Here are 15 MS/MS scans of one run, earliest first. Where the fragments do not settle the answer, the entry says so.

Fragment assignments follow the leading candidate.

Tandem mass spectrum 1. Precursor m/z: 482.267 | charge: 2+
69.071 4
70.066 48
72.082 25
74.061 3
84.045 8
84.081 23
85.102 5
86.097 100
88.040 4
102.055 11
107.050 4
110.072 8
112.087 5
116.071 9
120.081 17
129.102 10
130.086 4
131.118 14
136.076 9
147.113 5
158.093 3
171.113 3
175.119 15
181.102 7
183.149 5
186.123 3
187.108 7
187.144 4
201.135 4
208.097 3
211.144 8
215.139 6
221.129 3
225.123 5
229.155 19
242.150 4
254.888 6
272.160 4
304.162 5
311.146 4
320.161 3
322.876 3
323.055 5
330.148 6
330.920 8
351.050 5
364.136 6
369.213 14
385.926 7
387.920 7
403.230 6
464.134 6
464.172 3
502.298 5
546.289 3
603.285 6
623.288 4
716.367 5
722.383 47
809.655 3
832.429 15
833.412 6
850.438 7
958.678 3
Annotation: immonium V 72.08 | immonium E-H2O 84.05 | immonium L/I 86.10 | immonium E 102.06 | immonium R-NH3 112.09 | immonium Y 136.08 | y1-NH3 158.09 | y1 175.12 | b2-NH3 225.12 | b2 242.15 | y2 304.16 | int. GYV 320.16 | y3 403.23 | y4 502.30 | y6 722.38 | y7-H2O 832.43 | y7-NH3 833.41 | y7 850.44
Peptide call: IQGYVVER (high, 99%)

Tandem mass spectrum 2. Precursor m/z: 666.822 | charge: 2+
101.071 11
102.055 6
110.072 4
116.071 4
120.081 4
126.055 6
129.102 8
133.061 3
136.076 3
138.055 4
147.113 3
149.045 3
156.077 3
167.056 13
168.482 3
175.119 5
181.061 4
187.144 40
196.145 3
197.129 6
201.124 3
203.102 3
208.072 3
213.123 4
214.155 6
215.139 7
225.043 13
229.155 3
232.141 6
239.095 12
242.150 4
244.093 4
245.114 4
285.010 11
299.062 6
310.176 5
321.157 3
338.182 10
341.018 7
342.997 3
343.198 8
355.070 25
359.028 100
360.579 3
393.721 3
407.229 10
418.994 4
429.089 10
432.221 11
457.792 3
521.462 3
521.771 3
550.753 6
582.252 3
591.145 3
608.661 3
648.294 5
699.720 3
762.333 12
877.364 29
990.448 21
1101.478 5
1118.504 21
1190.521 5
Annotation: immonium Q 101.07 | immonium E 102.06 | y1 175.12 | a2 187.14 | b2-H2O 197.13 | b2 215.14 | y2 232.14 | b3 343.20 | y4 432.22 | y10-H2O++ 550.75 | y6 648.29 | y7 762.33 | y8 877.36 | y9 990.45 | y10-NH3 1101.48 | y10 1118.50
Peptide call: TIQIN[+0.9840]NTDAEGR (fairly high, 95%)

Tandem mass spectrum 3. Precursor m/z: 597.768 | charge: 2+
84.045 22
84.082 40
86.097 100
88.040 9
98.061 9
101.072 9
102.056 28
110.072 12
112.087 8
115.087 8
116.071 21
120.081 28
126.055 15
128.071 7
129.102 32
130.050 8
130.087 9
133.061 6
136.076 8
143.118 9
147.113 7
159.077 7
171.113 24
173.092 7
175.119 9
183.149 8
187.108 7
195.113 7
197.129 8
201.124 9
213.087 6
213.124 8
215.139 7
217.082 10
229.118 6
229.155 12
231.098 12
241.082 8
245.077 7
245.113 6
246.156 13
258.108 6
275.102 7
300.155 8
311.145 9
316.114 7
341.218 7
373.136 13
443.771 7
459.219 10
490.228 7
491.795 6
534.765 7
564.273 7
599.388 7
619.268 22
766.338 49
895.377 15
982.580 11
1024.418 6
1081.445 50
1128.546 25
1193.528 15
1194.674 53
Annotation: immonium E-H2O 84.05 | immonium L/I 86.10 | immonium D 88.04 | immonium E 102.06 | immonium R-NH3 112.09 | immonium F 120.08 | a2 143.12 | b2 171.11 | y2 246.16 | b3 300.16 | int. GEE 316.11 | y4 490.23 | y5 619.27 | y6 766.34 | y7 895.38 | y8 1024.42 | y9 1081.45
Peptide call: LGEEFEEDRA (low, 50%) / IGEEFEEDRA (low, 50%)

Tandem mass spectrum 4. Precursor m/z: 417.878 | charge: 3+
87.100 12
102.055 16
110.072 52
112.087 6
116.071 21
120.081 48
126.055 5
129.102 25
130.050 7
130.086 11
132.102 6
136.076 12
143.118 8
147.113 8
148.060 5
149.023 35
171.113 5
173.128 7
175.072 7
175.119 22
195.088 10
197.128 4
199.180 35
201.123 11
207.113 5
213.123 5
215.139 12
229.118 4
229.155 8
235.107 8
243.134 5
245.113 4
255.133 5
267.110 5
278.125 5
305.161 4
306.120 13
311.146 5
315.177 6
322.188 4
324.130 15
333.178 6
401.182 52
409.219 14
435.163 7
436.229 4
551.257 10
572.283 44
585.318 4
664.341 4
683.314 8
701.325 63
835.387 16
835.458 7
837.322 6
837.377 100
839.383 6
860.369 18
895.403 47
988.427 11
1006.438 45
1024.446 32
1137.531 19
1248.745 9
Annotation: immonium E 102.06 | immonium H 110.07 | immonium R-NH3 112.09 | immonium F 120.08 | immonium Y 136.08 | y1 175.12 | int. GH 195.09 | a2 199.18 | int. SF-CO 207.11 | int. IE-CO 215.14 | int. SF 235.11 | int. IE 243.13 | int. HE 267.11 | y2-NH3 305.16 | int. EGH-H2O 306.12 | y2 322.19 | int. EGH 324.13 | y3 409.22 | y4 572.28 | y5-H2O 683.31 | y5 701.33 | y7 895.40 | y8-H2O 1006.44 | y8 1024.45 | y9 1137.53
Peptide call: LIEGHEYSFR selected as M+1 (high, 99%)

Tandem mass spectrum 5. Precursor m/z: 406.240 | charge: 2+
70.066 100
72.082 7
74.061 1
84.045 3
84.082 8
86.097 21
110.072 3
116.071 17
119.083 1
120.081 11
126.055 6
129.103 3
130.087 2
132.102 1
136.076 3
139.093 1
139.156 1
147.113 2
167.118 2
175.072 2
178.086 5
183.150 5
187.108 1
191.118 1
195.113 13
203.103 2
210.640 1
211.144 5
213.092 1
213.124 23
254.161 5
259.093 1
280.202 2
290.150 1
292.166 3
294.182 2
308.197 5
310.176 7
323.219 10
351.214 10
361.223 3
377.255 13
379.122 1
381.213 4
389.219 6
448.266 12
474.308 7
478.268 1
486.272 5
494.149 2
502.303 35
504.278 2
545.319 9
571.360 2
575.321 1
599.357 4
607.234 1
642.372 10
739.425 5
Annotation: immonium P 70.07 | immonium L/I 86.10 | y1 116.07 | a2 183.15 | y2-H2O 195.11 | b2 211.14 | y2 213.12 | a3 280.20 | y3-H2O 292.17 | b3 308.20 | y3 310.18 | y4-H2O 389.22 | a5 474.31 | int. PPPPP 486.27 | b5 502.30 | y5 504.28 | a6 571.36 | b6 599.36
Peptide call: LPPPPPPP (fairly high, 90%) / IPPPPPPP (very low, 5%)

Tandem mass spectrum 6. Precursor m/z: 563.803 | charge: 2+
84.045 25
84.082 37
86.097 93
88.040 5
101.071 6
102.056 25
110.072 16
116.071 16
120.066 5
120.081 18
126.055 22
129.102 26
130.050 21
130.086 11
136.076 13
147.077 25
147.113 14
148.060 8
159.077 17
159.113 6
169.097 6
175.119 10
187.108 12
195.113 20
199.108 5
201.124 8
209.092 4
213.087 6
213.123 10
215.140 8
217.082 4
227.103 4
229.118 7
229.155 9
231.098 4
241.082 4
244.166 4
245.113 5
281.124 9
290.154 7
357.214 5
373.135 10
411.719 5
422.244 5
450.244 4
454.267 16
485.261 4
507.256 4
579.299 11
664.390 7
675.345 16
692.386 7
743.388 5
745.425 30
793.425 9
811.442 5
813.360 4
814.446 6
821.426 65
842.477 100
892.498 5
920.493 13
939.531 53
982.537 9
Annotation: immonium E-H2O 84.05 | immonium K-NH3 84.08 | immonium L/I 86.10 | immonium E 102.06 | y1-H2O 129.10 | y1-NH3 130.09 | y1 147.11 | a2 159.08 | y6 745.43 | y7 842.48 | y8 939.53
Peptide call: GEPPPTITWK selected as M+1 (medium, 70%)

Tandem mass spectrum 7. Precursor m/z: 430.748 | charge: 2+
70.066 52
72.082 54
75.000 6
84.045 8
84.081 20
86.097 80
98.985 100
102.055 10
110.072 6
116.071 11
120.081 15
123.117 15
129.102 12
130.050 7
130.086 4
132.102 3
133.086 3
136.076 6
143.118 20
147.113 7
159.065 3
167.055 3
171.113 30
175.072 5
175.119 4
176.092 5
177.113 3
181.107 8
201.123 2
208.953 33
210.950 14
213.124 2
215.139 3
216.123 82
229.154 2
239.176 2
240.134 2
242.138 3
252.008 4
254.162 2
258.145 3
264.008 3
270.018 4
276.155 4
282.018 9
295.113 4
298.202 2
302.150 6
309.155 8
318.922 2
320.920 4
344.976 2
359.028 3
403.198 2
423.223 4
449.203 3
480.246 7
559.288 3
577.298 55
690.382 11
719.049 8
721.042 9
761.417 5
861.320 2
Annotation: immonium P 70.07 | immonium V 72.08 | immonium E-H2O 84.05 | immonium K-NH3 84.08 | immonium L/I 86.10 | immonium E 102.06 | immonium F 120.08 | y1-H2O 129.10 | y1-NH3 130.09 | a2 143.12 | y1 147.11 | b2 171.11 | y2-H2O 258.15 | y2 276.16 | int. PGF 302.15 | y3 423.22 | y4 480.25 | y5-H2O 559.29 | y5 577.30 | y6 690.38 | y7 761.42
Peptide call: VALPGFEK (high, 99%)

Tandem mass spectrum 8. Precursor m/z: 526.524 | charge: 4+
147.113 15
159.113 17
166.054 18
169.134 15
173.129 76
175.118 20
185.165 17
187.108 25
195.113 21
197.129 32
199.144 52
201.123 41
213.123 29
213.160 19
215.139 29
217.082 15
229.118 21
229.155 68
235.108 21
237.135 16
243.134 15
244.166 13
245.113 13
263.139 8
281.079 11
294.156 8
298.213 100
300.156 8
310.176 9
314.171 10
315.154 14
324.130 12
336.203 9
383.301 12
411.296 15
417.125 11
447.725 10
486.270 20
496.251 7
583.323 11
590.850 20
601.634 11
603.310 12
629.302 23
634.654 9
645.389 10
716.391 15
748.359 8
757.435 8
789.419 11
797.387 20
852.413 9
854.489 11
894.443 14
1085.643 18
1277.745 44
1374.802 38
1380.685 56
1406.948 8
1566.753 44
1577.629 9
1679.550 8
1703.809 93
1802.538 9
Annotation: y1 147.11 | a2 173.13 | b2 201.12 | y9+++ 314.17 | int. HAD 324.13 | int. VVH 336.20 | y17+++ 601.63 | y18+++ 634.65 | y14++ 748.36 | y16++ 852.41 | y13 1380.69 | y15 1566.75 | y16 1703.81
Peptide call: SLVVHADPDDLGRGGHELSK selected as M+1 (medium, 80%)

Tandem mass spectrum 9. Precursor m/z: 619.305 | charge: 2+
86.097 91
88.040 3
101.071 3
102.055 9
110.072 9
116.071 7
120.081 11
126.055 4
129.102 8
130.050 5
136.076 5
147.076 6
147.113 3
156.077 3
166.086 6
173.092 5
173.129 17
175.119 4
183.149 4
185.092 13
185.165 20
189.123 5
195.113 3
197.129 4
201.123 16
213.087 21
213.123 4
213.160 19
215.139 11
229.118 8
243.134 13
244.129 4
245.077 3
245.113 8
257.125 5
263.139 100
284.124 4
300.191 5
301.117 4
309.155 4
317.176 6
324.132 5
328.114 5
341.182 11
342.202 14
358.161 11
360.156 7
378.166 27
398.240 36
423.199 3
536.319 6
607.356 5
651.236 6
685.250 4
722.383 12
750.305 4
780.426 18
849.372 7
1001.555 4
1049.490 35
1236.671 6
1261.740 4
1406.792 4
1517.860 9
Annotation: immonium L/I 86.10 | immonium D 88.04 | immonium H 110.07 | a2 173.13 | y2 189.12 | b2 201.12 | int. ADP 284.12 | b3 300.19 | int. HAD 324.13 | int. DPD 328.11 | int. VHAD 423.20 | b5 536.32 | b6 607.36 | b7 722.38 | b10 1049.49
Peptide call: SLVVHADPDDLG (medium, 80%)

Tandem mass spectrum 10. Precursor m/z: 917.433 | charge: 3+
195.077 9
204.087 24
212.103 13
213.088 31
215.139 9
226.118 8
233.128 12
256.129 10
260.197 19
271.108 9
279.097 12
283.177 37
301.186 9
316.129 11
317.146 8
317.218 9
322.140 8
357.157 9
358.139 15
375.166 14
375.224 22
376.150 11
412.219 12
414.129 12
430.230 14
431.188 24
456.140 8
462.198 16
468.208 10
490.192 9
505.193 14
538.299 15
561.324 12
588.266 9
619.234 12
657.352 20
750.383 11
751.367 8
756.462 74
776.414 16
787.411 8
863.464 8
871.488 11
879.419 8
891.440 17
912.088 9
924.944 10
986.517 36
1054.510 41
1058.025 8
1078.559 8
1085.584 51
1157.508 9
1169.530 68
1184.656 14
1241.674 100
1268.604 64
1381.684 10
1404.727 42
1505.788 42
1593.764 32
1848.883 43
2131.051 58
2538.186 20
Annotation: b2-NH3 195.08 | b2 212.10 | int. PGT 256.13 | y2 260.20 | int. PGK 283.18 | b3-H2O 357.16 | b3-NH3 358.14 | b3 375.17 | y3 375.22 | int. PYD 376.15 | int. EPGK 412.22 | a4 462.20 | int. PGTPD 468.21 | b4 490.19 | int. PYDE 505.19 | int. PGKPGT 538.30 | y5 561.32 | b5 619.23 | y7 776.41 | y8 891.44 | y17++ 924.94 | y9 1054.51 | y10 1169.53 | y11 1268.60 | y12 1381.68 | y14 1593.76 | y17 1848.88 | y20 2131.05 | y23 2538.19
Peptide call: NPYDEPGKPGTPDIVDYDNTSVDLK selected as M+1 (high, 99%)

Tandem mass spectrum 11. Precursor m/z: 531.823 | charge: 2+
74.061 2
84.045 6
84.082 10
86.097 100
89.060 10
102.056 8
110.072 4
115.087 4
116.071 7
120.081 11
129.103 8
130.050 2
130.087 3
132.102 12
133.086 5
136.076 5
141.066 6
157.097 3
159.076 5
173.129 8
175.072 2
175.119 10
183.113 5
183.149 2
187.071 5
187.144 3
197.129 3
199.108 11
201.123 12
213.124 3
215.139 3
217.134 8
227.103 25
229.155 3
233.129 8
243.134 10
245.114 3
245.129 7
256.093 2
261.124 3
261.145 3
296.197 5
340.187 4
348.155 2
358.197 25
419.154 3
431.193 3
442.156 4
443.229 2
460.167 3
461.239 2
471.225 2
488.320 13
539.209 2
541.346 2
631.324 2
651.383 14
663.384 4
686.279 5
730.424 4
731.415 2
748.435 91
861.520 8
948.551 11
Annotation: immonium L/I 86.10 | immonium Y 136.08 | a2 173.13 | y1 175.12 | b2-H2O 183.11 | b2 201.12 | int. PY-CO 233.13 | int. PY 261.12 | b3-H2O 296.20 | int. PYS 348.16 | int. SLPY 461.24 | y4 488.32 | y5 651.38 | y6-H2O 730.42 | y6-NH3 731.42 | y6 748.44 | y7 861.52 | y8 948.55
Peptide call: LSLPYSIIR selected as M+1 (high, 99%)

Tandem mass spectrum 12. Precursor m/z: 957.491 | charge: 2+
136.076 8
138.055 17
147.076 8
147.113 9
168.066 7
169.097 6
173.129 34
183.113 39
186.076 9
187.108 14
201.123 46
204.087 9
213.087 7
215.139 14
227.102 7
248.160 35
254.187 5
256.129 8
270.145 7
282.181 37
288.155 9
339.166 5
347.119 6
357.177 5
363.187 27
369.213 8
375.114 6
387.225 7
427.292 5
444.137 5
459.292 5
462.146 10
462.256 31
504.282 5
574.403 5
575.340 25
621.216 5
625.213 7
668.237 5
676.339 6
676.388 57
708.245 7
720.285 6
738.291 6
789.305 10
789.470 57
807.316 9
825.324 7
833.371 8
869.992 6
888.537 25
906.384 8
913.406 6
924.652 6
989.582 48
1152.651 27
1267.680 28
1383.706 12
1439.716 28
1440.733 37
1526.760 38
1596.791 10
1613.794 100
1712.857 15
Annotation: immonium Y 136.08 | y1 147.11 | int. VS-H2O 169.10 | a2 173.13 | b2-H2O 183.11 | int. VS 187.11 | b2 201.12 | int. LT 215.14 | y2 248.16 | int. TVS-H2O 270.15 | b3-H2O 282.18 | int. TVS 288.16 | int. SSGD 347.12 | y3 363.19 | b4-H2O 369.21 | int. SGDD 375.11 | b4 387.23 | int. VLTI 427.29 | y4 462.26 | y5 575.34 | y6 676.39 | y7 789.47 | y8 888.54 | b9-H2O 906.38 | y9 989.58 | y10 1152.65 | y11 1267.68 | y13 1439.72 | y14 1526.76 | y15 1613.79 | y16 1712.86
Peptide call: VTVSSGDDYTVLTIVDTK selected as M+1 (high, 99%)

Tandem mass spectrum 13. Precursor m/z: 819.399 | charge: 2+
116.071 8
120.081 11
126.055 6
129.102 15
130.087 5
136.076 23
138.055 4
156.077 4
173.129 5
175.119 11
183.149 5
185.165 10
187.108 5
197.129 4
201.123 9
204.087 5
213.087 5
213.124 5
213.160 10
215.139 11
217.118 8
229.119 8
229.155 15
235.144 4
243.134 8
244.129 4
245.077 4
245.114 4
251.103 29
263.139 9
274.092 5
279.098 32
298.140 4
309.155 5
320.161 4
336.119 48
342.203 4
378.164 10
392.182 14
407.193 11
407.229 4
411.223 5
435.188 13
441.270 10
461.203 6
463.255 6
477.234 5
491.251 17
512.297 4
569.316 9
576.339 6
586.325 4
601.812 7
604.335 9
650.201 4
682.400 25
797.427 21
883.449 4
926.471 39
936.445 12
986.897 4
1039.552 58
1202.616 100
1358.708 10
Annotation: immonium Y 136.08 | int. SL-CO 173.13 | y1 175.12 | int. SL 201.12 | int. LE-CO 215.14 | int. DL 229.12 | int. VY-CO 235.14 | int. LE 243.13 | int. ED 245.08 | a2 251.10 | int. VY 263.14 | b2 279.10 | int. YGV 320.16 | b3 336.12 | a4 407.19 | b4 435.19 | y4 512.30 | y5 569.32 | y10++ 601.81 | y6 682.40 | y7 797.43 | y8 926.47 | y9 1039.55 | y10 1202.62 | y12 1358.71
Peptide call: DYGVYLEDLGHSLR selected as M+1 (high, 99%)

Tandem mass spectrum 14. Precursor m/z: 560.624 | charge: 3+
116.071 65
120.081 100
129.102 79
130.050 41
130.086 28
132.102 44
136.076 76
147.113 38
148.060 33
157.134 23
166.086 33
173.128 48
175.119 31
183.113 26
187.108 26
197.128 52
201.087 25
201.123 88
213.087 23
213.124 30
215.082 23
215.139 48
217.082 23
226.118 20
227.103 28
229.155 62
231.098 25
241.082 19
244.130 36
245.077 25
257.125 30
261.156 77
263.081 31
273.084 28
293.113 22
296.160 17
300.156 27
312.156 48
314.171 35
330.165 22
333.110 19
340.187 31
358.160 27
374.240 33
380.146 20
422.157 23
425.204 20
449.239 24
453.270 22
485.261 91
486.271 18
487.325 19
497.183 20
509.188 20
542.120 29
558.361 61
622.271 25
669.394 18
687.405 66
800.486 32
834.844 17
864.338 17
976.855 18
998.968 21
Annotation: y1-H2O 129.10 | y1-NH3 130.09 | immonium Y 136.08 | y1 147.11 | a2 173.13 | b2-H2O 183.11 | b2 201.12 | y2-NH3 244.13 | y2 261.16 | int. LEA-H2O 296.16 | b3-H2O 312.16 | int. LEA 314.17 | b3 330.17 | y3 374.24 | int. SEY 380.15 | int. EYE 422.16 | y4 487.33 | int. SEYE 509.19 | y5 558.36 | b5 622.27 | y6-H2O 669.39 | y6 687.41 | y7 800.49
Peptide call: ISEYEEQLEALLNK selected as M+1 (high, 99%)

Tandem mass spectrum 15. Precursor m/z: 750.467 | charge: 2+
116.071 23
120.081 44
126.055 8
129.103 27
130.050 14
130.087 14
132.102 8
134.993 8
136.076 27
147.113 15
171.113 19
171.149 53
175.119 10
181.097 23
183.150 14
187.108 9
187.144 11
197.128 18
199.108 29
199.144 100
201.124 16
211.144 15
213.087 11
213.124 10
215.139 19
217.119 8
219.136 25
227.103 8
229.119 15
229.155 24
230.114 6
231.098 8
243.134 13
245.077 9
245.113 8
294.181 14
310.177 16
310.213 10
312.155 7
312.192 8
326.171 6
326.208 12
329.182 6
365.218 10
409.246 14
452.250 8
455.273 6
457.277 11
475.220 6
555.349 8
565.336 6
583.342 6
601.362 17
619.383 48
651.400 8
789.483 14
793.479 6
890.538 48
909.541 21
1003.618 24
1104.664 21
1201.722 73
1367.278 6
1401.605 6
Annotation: y1-H2O 129.10 | y1-NH3 130.09 | immonium Y 136.08 | y1 147.11 | a2 171.15 | b2 199.14 | int. PTI-H2O 294.18 | y2 310.18 | int. PTI 312.19 | y11++ 601.36 | y8 890.54 | y9 1003.62 | y10 1104.66 | y11 1201.72
Peptide call: VVVPTISGIPLIYK selected as M+1 (high, 99%)

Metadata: Sample details: extract: tryptic digest. For digestion, trypsin was used. The experiment used Q Exactive as its mass spectrometer.